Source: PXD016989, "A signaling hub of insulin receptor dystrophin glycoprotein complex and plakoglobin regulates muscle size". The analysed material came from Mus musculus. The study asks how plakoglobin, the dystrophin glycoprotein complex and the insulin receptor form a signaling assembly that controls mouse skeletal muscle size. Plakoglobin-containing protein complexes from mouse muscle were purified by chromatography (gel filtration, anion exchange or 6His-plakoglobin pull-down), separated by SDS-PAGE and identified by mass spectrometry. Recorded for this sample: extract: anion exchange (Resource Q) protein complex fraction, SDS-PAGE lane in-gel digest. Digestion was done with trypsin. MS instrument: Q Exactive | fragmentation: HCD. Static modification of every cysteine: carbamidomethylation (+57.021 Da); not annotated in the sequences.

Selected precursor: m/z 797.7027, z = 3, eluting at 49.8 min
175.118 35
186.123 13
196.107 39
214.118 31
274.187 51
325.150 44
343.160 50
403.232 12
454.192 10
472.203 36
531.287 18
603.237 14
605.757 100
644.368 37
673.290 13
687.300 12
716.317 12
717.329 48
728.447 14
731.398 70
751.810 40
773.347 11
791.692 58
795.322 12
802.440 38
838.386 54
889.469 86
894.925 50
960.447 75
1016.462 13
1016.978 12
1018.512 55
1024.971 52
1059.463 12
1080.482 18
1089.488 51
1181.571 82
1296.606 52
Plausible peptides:
* [Formyl]-GKEEMLNQHDYESASLQEVR (0.85)
Modifications: formylation on the N-terminus
Chemical formula: C99H155N29O38S
Precursor error: +2.3 ppm
Matched intensity: 97%
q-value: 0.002
Organism: Mus musculus
Neutral mass: 2390.086 Da
Order not shown by the fragments: G1-K2, N7-Q8
Interpreted peaks: 175.12 y1, 186.12 a2, 196.11 b2-H2O, 214.12 b2, 274.19 y2, 325.15 b3-H2O, 343.16 b3, 403.23 y3, 454.19 b4-H2O, 472.20 b4, 531.29 y4, 603.24 b5, 605.76 b10 2+, 644.37 y5, 687.30 b11 2+, 716.32 b6, 717.33 y12 2+, 731.40 y6, 751.81 b12 2+, 791.69 prec-H2O 3+, 795.32 b13 2+, 802.44 y7, 838.39 y14 2+, 889.47 y8, 894.93 y15 2+, 960.45 y16 2+, 1016.46 y17-NH3 2+, 1018.51 y9, 1024.97 y17 2+, 1059.46 b18 2+, 1080.48 y18-H2O 2+, 1089.49 y18 2+, 1181.57 y10, 1296.61 y11